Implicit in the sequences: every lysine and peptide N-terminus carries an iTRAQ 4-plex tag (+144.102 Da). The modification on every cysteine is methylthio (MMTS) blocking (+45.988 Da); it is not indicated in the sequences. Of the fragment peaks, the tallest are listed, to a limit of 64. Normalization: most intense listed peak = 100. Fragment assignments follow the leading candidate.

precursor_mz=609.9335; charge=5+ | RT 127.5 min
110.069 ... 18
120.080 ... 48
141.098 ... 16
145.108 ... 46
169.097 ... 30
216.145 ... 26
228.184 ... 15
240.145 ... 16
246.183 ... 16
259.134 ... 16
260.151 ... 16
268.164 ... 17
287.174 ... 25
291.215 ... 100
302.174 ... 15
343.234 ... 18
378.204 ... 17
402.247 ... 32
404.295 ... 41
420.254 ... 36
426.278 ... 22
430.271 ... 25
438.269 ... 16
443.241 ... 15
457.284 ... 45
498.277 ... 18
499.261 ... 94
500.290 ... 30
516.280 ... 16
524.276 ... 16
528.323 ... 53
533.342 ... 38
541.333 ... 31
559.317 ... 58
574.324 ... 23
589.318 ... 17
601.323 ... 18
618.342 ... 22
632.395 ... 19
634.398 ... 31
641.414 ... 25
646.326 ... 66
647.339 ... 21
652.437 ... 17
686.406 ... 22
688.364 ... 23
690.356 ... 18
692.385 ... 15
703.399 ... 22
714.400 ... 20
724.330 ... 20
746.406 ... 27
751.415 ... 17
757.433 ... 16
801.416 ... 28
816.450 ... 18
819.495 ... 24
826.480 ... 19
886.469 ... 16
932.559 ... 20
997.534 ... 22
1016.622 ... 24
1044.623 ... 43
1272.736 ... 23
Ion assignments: 291.215 = y1 | 420.254 = y2 | 533.342 = y3 | 632.395 = y4 | 457.284 = b3 | 528.323 = b4 | 641.414 = b5 | 826.480 = b7 | 402.247 = y2-H2O | 120.080 = imm(F) | 145.108 = tag ion
Likeliest peptide: VVNALGQPVDGKGAIDAEEFDVLEK [90%]
Calculated mass: 3044.6396 Da
Share of listed intensity explained: 27%
Neutral mass: 3044.631 Da
Order not shown by the fragments: V1-N3, G6-Q7, P8-D21

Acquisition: Sample origin: Acidithiobacillus ferrooxidans ATCC 53993. Sample details: strain: ATCC 53993; material: cells; itraq mix: control (114), adapted to 100 mM CdSO4 (115), 60 min shock in 75 mM CdSO4 (116). Protease for the digest: trypsin. Data were collected on TripleTOF 5600.